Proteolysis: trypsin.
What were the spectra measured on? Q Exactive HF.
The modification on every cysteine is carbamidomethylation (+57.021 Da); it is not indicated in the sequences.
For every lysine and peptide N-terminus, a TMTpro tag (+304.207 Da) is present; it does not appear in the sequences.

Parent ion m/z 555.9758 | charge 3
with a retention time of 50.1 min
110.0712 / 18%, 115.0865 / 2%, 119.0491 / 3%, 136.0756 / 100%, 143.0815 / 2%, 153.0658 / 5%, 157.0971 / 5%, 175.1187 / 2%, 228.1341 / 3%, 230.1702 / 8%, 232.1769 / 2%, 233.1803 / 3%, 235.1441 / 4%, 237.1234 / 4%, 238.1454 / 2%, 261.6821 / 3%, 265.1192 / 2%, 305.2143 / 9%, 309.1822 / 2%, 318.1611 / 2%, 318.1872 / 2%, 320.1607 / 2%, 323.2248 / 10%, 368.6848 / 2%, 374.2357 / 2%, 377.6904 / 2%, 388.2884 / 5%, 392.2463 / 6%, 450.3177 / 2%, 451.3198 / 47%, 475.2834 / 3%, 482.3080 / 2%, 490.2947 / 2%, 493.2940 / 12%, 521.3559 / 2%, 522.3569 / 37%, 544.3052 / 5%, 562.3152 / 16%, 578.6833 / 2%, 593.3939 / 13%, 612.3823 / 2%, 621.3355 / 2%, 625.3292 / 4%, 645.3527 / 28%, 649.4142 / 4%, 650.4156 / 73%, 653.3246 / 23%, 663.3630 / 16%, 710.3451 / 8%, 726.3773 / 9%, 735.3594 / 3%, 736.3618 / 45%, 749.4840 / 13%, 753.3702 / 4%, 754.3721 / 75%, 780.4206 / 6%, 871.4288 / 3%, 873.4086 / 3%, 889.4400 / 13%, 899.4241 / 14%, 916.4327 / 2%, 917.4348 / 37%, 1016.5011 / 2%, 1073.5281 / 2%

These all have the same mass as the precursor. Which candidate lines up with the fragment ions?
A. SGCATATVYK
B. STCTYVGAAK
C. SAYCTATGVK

B fits best. Match counts for b and y ions: 2 for A, 13 for B and 2 for C.

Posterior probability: 99%
What each peak is: immonium Y (136.08); b4 (754.37); y4 (650.42); y1 (451.32); b4-H2O (736.36); y2 (522.36); b5 (917.43); b3 (653.32); b5-H2O (899.42); y3 (593.39); y5 (749.48); a5 (889.44); b2 (493.29); cleaved tag (305.21); a4 (726.38); b1 (392.25); internal VG (157.10); internal TY-CO (237.12); a3 (625.33); b2-H2O (475.28); y2++ (261.68); internal VGA (228.13); internal AA-CO (115.09); internal YVG (320.16); b7 (1073.53); b6 (1016.50); internal AA (143.08); internal TY (265.12)